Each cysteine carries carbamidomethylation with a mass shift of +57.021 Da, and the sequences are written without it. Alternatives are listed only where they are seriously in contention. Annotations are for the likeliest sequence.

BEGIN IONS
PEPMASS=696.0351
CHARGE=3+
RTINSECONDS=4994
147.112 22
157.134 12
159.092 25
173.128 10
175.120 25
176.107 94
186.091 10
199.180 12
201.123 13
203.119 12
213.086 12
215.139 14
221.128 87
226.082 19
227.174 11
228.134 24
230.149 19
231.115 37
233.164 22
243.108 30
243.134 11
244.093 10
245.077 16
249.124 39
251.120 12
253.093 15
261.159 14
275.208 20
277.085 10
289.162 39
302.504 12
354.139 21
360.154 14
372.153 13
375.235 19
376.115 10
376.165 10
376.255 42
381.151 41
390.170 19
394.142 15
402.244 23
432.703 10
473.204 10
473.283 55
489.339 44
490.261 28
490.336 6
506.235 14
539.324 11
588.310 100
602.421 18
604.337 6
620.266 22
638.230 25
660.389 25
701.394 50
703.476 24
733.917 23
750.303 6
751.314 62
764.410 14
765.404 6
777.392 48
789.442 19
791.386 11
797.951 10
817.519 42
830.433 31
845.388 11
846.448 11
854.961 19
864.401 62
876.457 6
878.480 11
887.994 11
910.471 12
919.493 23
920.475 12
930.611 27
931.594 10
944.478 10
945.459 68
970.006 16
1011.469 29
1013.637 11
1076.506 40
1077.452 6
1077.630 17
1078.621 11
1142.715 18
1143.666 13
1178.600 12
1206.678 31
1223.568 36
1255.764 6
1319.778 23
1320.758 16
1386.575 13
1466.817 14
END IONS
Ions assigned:
y1: 147.112
a2: 221.128
b2-H2O: 231.115
b2: 249.124
y2: 275.208
int. ENQ-H2O: 354.139
b3-H2O: 360.154
int. ENQ: 372.153
y3: 376.255
int. LEM(ox): 390.170
y4: 489.339
y9++: 539.324
y5: 602.421
b5: 620.266
y11++: 660.389
y6: 703.476
y12++: 733.917
b6-NH3: 750.303
y13-NH3++: 789.442
y13++: 797.951
y7: 817.519
y14-NH3++: 846.448
y14++: 854.961
y15-H2O++: 910.471
y15++: 919.493
y8: 930.611
y16++: 970.006
y9-CH4SO: 1013.637
y9: 1077.630
y10: 1206.678
y11-CH4SO: 1255.764
y11: 1319.778
y12: 1466.817
Suggested sequence: FTENQFLEM(ox)LNTIITKK
Match confidence: very strong
Elemental formula: C94H152N22O29S
Intensity explained: 34%
Cleavages seen: 16 of 16
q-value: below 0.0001
Observed mass: 2085.083 Da
Residues the ladder does not order: none
Likely also present: DHQPCIIFMDEIDAIGGR, 3+, precursor 696.33. Ions: y1 175.120, b2 253.093, y3 289.162, b3 381.151, y4 402.244, y5 473.283, y6 588.310, y7 701.394, b6 751.314, y8 830.433, b7 864.401, y9 945.459, b8 1011.469, y10 1076.506, y11 1223.568, b11 1386.575

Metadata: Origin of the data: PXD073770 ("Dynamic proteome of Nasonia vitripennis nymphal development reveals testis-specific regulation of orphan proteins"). The sample originates from Nasonia vitripennis. Protease for the digest: trypsin. These spectra were measured on Q Exactive HF.